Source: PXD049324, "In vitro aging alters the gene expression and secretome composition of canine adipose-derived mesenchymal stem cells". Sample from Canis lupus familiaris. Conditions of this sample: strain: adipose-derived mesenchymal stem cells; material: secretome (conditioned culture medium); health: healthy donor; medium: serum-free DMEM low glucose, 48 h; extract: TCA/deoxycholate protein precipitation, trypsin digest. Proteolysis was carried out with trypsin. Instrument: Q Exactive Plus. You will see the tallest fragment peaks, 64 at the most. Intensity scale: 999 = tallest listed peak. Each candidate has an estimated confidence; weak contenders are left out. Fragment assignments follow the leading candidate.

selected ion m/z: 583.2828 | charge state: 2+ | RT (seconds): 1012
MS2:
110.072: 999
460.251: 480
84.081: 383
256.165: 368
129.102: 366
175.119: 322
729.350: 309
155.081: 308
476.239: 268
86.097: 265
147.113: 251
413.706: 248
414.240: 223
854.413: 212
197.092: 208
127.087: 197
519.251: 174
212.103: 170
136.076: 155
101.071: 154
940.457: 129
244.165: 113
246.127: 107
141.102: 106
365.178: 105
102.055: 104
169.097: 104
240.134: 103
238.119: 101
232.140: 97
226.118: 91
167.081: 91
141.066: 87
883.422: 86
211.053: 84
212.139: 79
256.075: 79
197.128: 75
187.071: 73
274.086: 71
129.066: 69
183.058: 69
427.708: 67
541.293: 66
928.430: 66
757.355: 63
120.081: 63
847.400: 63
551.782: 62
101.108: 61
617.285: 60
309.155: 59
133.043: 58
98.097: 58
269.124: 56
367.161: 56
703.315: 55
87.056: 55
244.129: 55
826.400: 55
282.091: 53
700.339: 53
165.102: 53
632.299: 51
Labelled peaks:
* 101.071 = a2
* 129.066 = b2
* 175.119 = y1
* 212.103 = int PGG
* 226.118 = b3
* 309.155 = int PGGP
* 365.178 = y7++
* 367.161 = int PPGD
* 413.706 = y8++
* 460.251 = y4
* 519.251 = y11++
* 632.299 = y6
* 729.350 = y7
* 826.400 = y8
* 883.422 = y9
* 940.457 = y10
Peptide: GAPGGPPGDPTSR (secure)
Mass error: -1.1 ppm
Intensity explained: 27%
Backbone bonds with an ion: 8 of 12
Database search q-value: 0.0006
Neutral mass: 1164.551 Da
Residues the ladder does not order: G1-A2, G8-D9, P10-S12